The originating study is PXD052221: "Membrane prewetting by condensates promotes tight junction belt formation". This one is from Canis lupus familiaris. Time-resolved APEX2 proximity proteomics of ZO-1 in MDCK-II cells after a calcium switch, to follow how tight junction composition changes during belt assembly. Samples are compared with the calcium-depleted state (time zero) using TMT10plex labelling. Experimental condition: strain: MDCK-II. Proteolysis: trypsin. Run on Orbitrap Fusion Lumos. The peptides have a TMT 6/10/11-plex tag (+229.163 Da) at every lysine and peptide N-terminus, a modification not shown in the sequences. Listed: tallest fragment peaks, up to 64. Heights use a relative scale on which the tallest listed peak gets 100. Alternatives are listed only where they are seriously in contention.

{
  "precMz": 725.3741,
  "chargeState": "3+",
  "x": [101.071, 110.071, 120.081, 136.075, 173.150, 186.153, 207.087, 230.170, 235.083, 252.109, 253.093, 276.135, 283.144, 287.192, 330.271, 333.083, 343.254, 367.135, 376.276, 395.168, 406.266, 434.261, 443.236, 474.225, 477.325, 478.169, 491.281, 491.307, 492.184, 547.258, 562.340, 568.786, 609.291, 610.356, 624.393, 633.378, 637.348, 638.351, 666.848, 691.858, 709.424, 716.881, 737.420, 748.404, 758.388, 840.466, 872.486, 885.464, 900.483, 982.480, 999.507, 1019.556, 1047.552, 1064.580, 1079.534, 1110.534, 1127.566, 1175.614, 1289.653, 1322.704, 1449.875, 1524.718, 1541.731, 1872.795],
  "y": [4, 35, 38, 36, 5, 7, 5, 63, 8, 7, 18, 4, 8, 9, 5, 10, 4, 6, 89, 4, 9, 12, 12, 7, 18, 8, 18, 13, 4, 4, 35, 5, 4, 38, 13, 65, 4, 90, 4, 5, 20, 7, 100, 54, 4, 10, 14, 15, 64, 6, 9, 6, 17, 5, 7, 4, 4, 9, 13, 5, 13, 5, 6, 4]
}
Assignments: b5 = 737.420 | b4 = 638.351 | y1 = 376.276 | y4 = 633.378 | b6 = 900.483 | cleaved tag = 230.170 | y5 = 748.404 | a4 = 610.356 | imm. F = 120.081 | imm. Y = 136.075 | imm. H = 110.071 | y3 = 562.340 | a5 = 709.424 | b3 = 491.281 | internal-HD = 253.093 | b7 = 1047.552 | y6 = 885.464 | a6 = 872.486 | b9 = 1289.653 | y2 = 491.307 | y6 2+ = 443.236 | b2 = 434.261 | a2 = 406.266 | b1 = 287.192 | y7 = 999.507 | b8 = 1175.614 | internal-NH = 252.109 | a7 = 1019.556 | y7-NH3 = 982.480 | b11 = 1541.731 | internal-NHD = 367.135 | b11-NH3 = 1524.718 | y8 = 1127.566 | internal-FQ = 276.135 | imm. Q = 101.071 | y8-NH3 = 1110.534 | internal-HDAA = 395.168
Best match: GFGFVYFQNHDAADK (0.99)
Mods: only the fixed ones; Chemical formula: C96[13C]8H146N22[15N]2O27; Calculated monoisotopic mass: 2173.0998 Da; Error: +0.3 ppm; Neutral mass: 2173.100 Da; Order not fixed by the main ion series: none